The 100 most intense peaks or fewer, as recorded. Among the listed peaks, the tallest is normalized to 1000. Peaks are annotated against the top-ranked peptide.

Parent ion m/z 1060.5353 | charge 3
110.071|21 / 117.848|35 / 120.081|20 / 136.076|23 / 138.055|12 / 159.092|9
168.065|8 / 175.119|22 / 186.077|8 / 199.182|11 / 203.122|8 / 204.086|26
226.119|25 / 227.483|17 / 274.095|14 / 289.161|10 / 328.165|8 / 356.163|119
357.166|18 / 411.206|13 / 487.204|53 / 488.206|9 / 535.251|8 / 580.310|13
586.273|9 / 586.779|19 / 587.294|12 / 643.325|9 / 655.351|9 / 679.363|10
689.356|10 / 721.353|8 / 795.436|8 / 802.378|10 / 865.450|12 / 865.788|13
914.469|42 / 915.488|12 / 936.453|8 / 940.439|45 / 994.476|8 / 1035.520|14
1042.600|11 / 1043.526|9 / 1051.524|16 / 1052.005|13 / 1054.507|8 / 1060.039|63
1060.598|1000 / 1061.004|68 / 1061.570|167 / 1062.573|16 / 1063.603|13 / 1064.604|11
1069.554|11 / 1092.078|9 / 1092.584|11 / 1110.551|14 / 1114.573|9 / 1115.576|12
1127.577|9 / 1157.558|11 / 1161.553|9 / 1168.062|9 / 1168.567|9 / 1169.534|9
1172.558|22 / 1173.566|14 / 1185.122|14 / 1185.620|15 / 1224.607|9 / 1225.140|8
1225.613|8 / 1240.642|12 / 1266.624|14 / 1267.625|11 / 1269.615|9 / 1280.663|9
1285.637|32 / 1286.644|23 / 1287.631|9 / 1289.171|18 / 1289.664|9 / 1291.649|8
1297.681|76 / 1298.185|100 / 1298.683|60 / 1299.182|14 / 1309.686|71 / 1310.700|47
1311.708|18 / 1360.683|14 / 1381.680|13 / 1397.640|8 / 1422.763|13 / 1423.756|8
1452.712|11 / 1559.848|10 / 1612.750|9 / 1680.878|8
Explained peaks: 689.356: y(5), 914.469: y(7), 1309.686: y(11), 655.351: y(11)++, 1422.763: y(12), 1559.848: y(13), 1092.078: y(19)++, 1185.122: y(20)++, 1297.681: y(22)++, 356.163: b(3), 487.204: b(4), 586.273: b(5), 1054.507: b(9), 1240.642: y(21)-NH3++, 1289.171: y(22)-NH3++, 802.378: b(14)-NH3++, 328.165: a(3), 110.071: imm H, 136.076: imm Y, 159.092: imm W, 357.166: b(3) isotope, 488.206: b(4) isotope, 1092.584: y(19)++ isotope, 1185.620: y(20)++ isotope, 1289.664: y(22)-NH3++ isotope, 1298.185: y(22)++ isotope, 1298.683: y(22)++ 2nd isotope, 1299.182: y(22)++ 3rd isotope, 1310.700: y(11) isotope, 1311.708: y(11) 2nd isotope, 1423.756: y(12) isotope
Call: C[Pyro-carbamidomethyl]IVMVPQWGTHQTVHLPGQLPQHEYLK (confidence 40%)
Precursor neutral mass: 3178.584 Da

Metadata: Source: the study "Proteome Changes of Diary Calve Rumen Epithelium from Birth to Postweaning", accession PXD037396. Biological source: Bos taurus. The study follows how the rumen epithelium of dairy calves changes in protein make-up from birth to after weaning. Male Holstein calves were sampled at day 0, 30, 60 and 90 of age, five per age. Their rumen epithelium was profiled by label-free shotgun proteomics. Sample conditions: strain: Holstein; material: rumen epithelium. The protease used was trypsin. The mass spectrometer used was Q Exactive HF, with HCD as the fragmentation method.